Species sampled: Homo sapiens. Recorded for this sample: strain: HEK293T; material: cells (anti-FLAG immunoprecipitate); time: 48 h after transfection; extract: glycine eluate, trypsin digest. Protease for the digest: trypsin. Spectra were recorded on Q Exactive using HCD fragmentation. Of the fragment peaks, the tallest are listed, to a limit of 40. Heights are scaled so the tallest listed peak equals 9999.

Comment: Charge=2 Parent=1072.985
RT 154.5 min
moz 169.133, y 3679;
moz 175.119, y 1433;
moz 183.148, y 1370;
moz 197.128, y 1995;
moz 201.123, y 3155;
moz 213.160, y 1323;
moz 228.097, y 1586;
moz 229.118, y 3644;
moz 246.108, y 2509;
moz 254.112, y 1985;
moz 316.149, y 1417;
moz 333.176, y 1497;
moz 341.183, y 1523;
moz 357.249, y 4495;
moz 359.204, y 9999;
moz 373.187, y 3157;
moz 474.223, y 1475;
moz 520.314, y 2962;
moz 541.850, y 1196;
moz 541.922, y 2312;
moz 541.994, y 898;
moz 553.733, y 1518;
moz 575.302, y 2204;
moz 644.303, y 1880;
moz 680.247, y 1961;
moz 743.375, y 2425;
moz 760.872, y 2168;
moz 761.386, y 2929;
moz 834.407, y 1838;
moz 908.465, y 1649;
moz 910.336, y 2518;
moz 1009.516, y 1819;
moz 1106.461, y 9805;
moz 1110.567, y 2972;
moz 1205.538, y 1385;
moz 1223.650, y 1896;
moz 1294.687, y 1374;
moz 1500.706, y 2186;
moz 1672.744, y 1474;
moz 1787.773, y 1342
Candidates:
1) SASLDNGGC[+45.9877]ALTTFSVLEGEK | high, 90%
Modified residues: methylthio (MMTS) blocking on C9; Molecular formula: C89H145N23O34S2; Monoisotopic mass: 2143.9766 Da; Backbone bonds with an ion: 10 of 20; From protein: Sterol O-acyltransferase 1 (SOAT1, P35610); Taxon: Homo sapiens; Observed mass: 2143.955 Da; Residues the ladder does not order: S1-S3, L4-D5, N6-G7, G8-C9, F14-V16, L17-E18, G19-K21
Peak identities: 228.10 (b_3-H2O), 246.11 (b_3), 316.15 (y_3-NH3), 333.18 (y_3), 341.18 (b_4-H2O), 474.22 (b_5), 575.30 (y_5), 908.47 (y_8), 1009.52 (y_9), 1110.57 (y_10), 1223.65 (y_11), 1294.69 (y_12), 1500.71 (y_14)